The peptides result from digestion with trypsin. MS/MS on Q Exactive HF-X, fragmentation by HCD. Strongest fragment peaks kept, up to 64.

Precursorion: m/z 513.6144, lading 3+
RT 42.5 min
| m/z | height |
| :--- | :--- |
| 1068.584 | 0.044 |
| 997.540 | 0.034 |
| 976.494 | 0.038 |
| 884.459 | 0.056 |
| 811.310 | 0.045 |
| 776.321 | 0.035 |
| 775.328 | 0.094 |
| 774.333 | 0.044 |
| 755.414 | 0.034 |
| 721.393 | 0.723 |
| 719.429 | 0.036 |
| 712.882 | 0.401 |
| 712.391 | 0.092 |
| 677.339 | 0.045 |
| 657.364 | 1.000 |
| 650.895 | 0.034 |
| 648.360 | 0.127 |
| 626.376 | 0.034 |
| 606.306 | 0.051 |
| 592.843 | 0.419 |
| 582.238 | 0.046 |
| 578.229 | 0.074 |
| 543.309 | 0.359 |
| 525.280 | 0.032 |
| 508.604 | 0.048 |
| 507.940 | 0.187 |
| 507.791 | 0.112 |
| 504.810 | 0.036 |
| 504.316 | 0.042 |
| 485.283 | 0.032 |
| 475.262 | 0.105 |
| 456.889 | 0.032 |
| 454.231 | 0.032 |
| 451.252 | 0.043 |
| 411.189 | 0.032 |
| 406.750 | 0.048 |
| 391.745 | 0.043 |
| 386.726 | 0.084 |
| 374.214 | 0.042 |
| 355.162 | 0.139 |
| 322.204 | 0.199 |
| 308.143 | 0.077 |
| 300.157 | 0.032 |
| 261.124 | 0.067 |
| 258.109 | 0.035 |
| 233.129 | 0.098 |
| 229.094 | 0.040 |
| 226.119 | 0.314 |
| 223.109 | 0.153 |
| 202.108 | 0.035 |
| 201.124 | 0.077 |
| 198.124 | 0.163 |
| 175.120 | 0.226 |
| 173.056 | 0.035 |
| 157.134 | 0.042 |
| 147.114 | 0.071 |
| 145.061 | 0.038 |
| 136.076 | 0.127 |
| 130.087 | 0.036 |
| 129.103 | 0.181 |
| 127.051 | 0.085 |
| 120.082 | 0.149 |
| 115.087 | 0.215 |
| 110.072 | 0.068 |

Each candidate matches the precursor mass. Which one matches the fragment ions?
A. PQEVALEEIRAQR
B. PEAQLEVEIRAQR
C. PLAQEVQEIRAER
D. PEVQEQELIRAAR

Best fit: A
Count the b and y ions that match: 13 for A, 5 for B, 3 for C and 4 for D.

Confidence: high, 99%
Interpreted peaks: 175.120 y1, 198.124 a2, 226.119 b2, 258.109 int QE, 300.157 int EVA, 322.204 y5^2, 355.162 b3, 374.214 y3, 386.726 y6^2, 451.252 y7^2, 454.231 b4, 507.791 y8^2, 507.940 precursor-NH3^3, 543.309 y9^2, 592.843 y10^2, 626.376 y5-NH3, 648.360 y11-H2O^2, 657.364 y11^2, 712.391 y12-H2O^2, 712.882 y12-NH3^2, 721.393 y12^2, 755.414 y6-NH3, 884.459 y7-NH3, 997.540 y8-NH3, 1068.584 y9-NH3